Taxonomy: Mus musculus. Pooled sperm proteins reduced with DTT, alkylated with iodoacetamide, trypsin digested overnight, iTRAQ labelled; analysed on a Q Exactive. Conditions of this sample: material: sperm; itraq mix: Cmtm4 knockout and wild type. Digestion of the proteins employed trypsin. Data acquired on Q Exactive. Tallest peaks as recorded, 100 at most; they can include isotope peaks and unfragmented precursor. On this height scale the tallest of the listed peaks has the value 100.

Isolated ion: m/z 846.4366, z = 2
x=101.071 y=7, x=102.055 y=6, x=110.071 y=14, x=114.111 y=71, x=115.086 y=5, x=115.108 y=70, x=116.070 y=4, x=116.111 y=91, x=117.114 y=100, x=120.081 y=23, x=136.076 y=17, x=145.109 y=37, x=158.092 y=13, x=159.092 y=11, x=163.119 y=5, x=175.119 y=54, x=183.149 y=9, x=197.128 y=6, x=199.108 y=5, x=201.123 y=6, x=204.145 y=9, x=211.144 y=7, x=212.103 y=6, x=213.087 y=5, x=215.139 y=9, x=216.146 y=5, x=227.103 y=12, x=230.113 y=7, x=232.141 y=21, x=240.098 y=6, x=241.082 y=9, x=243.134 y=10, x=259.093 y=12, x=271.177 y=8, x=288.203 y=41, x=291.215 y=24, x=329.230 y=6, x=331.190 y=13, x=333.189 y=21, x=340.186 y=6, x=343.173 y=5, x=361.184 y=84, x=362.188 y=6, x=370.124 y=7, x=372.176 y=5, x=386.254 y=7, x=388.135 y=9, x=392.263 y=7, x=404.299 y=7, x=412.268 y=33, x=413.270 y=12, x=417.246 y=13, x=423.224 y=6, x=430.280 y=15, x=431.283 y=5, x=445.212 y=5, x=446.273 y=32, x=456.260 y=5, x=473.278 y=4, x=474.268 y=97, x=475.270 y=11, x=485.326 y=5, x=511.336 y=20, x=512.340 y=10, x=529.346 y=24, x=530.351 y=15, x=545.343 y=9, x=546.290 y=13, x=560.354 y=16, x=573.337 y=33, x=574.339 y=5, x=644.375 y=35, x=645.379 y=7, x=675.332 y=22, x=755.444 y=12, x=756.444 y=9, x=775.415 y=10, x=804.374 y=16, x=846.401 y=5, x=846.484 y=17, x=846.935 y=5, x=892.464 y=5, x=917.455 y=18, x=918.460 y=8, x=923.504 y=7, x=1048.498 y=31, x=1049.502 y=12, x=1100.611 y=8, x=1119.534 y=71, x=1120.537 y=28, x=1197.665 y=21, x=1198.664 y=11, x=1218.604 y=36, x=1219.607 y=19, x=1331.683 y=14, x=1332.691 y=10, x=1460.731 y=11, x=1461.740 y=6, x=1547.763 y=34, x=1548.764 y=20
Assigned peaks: 102.055 Imm-E, 114.111 reporter ion, 115.108 reporter ion, 116.111 reporter ion, 117.114 reporter ion, 145.109 cleaved tag, 158.092 y1-NH3, 175.119 y1, 204.145 a1, 215.139 internal EL-CO, 232.141 b1, 241.082 internal EE-H2O, 243.134 internal EL, 259.093 internal EE, 271.177 y2-NH3, 288.203 y2, 333.189 a2, 343.173 b2-H2O, 361.184 b2, 362.188 b2 M+1, 370.124 internal EEE-H2O, 372.176 internal LEE, 388.135 internal EEE, 417.246 y3, 445.212 internal AMLE, 446.273 a3, 456.260 b3-H2O, 474.268 b3, 475.270 b3 M+1, 545.343 a4, 546.290 y4, 573.337 b4, 574.339 b4 M+1, 644.375 b5, 645.379 b5 M+1, 675.332 y5, 775.415 b6, 804.374 y6, 917.455 y7, 918.460 y7 M+1, 1048.498 y8, 1049.502 y8 M+1, 1119.534 y9, 1120.537 y9 M+1, 1218.604 y10, 1219.607 y10 M+1, 1331.683 y11, 1332.691 y11 M+1, 1460.731 y12, 1461.740 y12 M+1
Peptide call: (itraq4)-SELVAMLEEEELR [high]
Modified residues: an iTRAQ 4-plex tag on the N-terminus
Molecular formula: C69[13C]3H122N17[15N]O26S
Precursor error: +1.0 ppm
Share of listed intensity explained: 70%
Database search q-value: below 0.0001
Protein match: ADP-ribosylation factor-like protein 1 (Arl1, P61211)
Location: 105-117
Measured neutral mass: 1690.859 Da